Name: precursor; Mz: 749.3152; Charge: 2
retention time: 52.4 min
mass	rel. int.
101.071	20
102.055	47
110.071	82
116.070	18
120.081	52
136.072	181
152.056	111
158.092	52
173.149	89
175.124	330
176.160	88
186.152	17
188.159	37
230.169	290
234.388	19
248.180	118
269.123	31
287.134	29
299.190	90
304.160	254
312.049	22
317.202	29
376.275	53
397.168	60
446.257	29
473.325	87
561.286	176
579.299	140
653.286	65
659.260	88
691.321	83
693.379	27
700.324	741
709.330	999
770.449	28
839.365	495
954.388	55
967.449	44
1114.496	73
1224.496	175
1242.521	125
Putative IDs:
  [+229.1629]-S[+79.9663]FDWGYEER: very strong, 99%
Chemical formula: C62[13C]4H90N14[15N]O23P | Calculated mass: 1496.6176 Da | Precursor error: -1.2 ppm | Explained intensity: 45% | From protein: Negative elongation factor E (NELFE, P18615) | Location: 165-173 | Organism: Homo sapiens | Observed mass: 1496.616 Da | Order not shown by the fragments: G5-E7, E8-R9
Peak assignments: [(102.055, "immonium E"), (120.081, "immonium F"), (158.092, "y1-17"), (230.169, "whole tag"), (287.134, "y2-17"), (304.160, "y2"), (397.168, "b1"), (446.257, "b2-98"), (561.286, "b3-98"), (653.286, "y5"), (659.260, "b3"), (700.324, "p-98^2"), (839.365, "y6"), (954.388, "y7"), (967.449, "b6-98")]

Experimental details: organism=Homo sapiens. The sample: strain: NCI-H1155; material: cells; health: lung cancer cell line; dose: 1 µM; time: 3 h; extract: IMAC phosphopeptide enrichment; tmt channels: DMSO vehicle, foretinib, cabozantinib (duplicates each). Protease: trypsin. Instrument for these spectra: Q Exactive.